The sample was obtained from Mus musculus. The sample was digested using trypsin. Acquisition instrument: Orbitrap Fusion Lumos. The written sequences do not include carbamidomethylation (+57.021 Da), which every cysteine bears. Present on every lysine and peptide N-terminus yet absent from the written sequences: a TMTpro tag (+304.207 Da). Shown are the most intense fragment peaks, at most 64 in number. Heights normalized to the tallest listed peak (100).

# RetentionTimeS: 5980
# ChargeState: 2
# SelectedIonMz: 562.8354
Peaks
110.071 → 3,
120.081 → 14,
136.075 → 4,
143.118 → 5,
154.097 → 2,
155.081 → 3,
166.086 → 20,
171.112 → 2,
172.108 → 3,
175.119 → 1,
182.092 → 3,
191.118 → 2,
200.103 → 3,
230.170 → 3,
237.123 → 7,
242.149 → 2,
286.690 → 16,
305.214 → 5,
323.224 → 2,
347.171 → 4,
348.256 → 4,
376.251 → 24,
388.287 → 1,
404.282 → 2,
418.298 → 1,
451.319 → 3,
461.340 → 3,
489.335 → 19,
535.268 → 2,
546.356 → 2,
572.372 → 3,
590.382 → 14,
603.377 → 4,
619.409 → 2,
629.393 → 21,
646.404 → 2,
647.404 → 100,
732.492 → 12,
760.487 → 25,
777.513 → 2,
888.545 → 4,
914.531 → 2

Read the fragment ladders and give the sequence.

The neutral mass calculated from the precursor m/z 562.8354 and charge 2+ is 1123.656 Da.

The b-ion series, read from the N-terminus, with a start of 1.007 (one proton):
b1 376.251: +375.244 = A with the terminal +304.21
b2 489.335: +113.084 = L/I
b3 590.382: +101.047 = T
b4 647.404: +57.022 = G
b5 760.487: +113.083 = L/I
b6 888.545: +128.058 = Q
Step from the final b ion to the whole peptide (MH+ - H2O): 218.11 = a gap consistent with A + F

What the steps support is ALTGLQ<218.11>; they leave the rest open. L = Leu or Ile.

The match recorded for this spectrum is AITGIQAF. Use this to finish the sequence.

AF accounts for the 218.11 gap (calc. 218.106).
Its calculated mass is 1123.656 Da, and the precursor gives 1123.656.

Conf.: secure
Peak annotations:
imm(F) 120.081
internal-GI-28 143.118
y_1 166.086
internal-GI 171.112
internal-QA-28 172.108
internal-QA 200.103
y_2 237.123
internal-IQ 242.149
whole tag 305.214
y_3-18 347.171
a_1 348.256
b_1 376.251
a_2 461.340
b_2 489.335
b_3-18 572.372
b_3 590.382
a_4 619.409
b_4-18 629.393
b_4 647.404
a_5 732.492
b_5 760.487
b_6 888.545